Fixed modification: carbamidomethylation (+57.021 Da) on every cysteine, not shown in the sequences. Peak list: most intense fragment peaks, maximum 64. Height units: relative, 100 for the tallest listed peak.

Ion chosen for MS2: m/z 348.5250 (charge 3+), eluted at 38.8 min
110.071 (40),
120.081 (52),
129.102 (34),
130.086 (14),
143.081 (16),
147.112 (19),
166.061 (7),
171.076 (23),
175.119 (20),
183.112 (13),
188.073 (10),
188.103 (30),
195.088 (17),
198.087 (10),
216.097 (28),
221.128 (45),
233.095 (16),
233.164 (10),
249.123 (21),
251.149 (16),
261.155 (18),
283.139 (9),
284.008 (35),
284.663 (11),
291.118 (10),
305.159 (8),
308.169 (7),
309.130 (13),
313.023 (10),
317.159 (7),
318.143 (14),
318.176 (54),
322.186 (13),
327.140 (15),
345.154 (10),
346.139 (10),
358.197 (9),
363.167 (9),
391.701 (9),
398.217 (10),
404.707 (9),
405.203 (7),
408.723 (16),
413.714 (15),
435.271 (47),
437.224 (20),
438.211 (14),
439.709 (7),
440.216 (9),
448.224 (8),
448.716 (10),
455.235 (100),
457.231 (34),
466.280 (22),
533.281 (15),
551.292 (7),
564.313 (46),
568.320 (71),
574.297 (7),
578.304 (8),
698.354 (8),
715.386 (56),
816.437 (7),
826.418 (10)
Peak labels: 147.112 y1 +K, 261.155 y2 +N, 318.176 y3 +G, 455.235 y4 +H, 568.320 y5 +I, 284.663 y5 2+, 715.386 y6 +F, 358.197 y6 2+, 816.437 y7 +T, 408.723 y7 2+, 129.102 y1-H2O, 130.086 y1-NH3, 437.224 y4-H2O, 438.211 y4-NH3, 551.292 y5-NH3, 698.354 y6-NH3, 457.231 y8-NH3 2+, 188.103 internal-NT-CO, 195.088 internal-HG, 198.087 internal-NT-H2O, 216.097 internal-NT, 221.128 internal-TF-CO, 249.123 internal-TF, 251.149 internal-IH, 308.169 internal-IHG, 309.130 internal-HGN, 345.154 internal-NTF-H2O, 363.167 internal-NTF, 398.217 internal-FIH, 110.071 H immonium, 120.081 F immonium
Candidates:
* INTFIHGNK, 0.99
Mods: none
Molecular formula: C47H74N14O13
Monoisotopic mass: 1042.5560 Da
Precursor mass error: -2.7 ppm
Share of listed intensity explained: 63%
Measured neutral mass: 1042.553 Da

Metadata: The sample comes from Homo sapiens. Peptide fragmentation: HCD.